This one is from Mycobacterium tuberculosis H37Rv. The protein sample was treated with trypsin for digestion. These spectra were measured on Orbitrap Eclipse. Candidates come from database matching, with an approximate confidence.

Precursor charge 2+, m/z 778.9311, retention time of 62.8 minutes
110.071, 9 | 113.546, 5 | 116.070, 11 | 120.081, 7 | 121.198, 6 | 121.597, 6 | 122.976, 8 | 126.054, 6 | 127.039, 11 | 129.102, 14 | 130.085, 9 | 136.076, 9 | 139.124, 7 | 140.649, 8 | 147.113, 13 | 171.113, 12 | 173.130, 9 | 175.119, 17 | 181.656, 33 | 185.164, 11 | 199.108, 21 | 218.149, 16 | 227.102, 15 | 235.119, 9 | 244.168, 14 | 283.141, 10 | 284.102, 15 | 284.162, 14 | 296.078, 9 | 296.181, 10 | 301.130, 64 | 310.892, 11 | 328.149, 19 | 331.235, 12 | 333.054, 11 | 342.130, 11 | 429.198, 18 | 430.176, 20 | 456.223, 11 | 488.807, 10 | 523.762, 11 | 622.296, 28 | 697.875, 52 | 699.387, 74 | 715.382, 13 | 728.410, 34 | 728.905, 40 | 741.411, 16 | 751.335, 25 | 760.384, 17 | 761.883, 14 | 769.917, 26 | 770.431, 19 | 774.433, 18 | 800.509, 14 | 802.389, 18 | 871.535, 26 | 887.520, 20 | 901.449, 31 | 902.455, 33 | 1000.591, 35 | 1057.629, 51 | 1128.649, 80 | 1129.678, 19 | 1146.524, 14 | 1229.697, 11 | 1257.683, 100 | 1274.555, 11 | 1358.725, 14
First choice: TPETAGLIDKEALAK (high, 99%)
Calculated mass: 1555.8457 Da
Mass error: +1.2 ppm
Matched intensity: 33%
Protein's organism: Mycobacterium tuberculosis
Precursor neutral mass: 1555.848 Da
Order not shown by the fragments: D9-A12
Ion assignments: 129.10 (y_1-H2O+); 130.09 (y_1-NH3+); 147.11 (y_1+); 171.11 (a_2+); 199.11 (b_2+); 218.15 (y_2+); 328.15 (b_3+); 331.24 (y_3+); 429.20 (b_4+); 728.41 (y_14++); 728.91 (y_14++ 13C); 769.92 (precursor-H2O++); 770.43 (precursor-NH3++); 774.43 (y_7+); 887.52 (y_8+); 1000.59 (y_9+); 1057.63 (y_10+); 1128.65 (y_11+); 1229.70 (y_12+)